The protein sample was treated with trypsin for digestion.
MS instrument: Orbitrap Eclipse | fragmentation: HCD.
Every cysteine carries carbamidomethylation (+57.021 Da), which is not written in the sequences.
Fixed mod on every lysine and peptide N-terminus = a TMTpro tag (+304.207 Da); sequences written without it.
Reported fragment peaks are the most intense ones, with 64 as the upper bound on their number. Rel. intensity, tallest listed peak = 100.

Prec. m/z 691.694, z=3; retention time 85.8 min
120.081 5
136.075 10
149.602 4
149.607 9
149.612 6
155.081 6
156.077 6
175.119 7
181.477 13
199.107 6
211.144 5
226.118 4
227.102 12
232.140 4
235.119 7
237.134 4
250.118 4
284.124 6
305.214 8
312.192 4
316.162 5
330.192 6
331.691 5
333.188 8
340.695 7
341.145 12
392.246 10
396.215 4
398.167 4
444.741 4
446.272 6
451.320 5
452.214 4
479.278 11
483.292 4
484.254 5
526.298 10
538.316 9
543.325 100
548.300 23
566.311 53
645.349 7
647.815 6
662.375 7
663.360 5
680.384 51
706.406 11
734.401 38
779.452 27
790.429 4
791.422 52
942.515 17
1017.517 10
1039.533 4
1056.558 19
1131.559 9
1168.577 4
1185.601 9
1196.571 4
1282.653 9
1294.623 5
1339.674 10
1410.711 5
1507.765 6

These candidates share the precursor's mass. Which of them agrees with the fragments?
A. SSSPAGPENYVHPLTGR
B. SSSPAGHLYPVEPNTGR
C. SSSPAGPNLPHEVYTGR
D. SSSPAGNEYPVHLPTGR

A, i.e. SSSPAGPENYVHPLTGR. Matching b and y ions: 24 for A, 13 for B, 14 for C and 18 for D.

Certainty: 99%
Ions assigned: 136.075: imm. Y; 155.081: int. GP; 175.119: y1; 199.107: int. PE-CO; 211.144: int. PL; 226.118: int. PAG; 227.102: int. PE; 232.140: y2; 235.119: int. HP; 237.134: int. VH; 284.124: int. GPE; 305.214: intact tag; 312.192: int. PLT; 316.162: y3-NH3; 331.691: y6-H2O 2+; 333.188: y3; 340.695: y6 2+; 341.145: int. PEN; 392.246: b1; 398.167: int. GPEN; 446.272: y4; 452.214: int. PAGPE; 479.278: b2; 526.298: y5-NH3; 538.316: a3; 543.325: y5; 548.300: b3-H2O; 566.311: b3; 645.349: b4-H2O; 662.375: y6-H2O; 663.360: b4; 680.384: y6; 706.406: a5; 734.401: b5; 779.452: y7; 791.422: b6; 942.515: y8; 1017.517: b8; 1039.533: y9-NH3; 1056.558: y9; 1131.559: b9; 1168.577: y10-NH3; 1185.601: y10; 1282.653: y11; 1294.623: b10; 1339.674: y12; 1410.711: y13; 1507.765: y14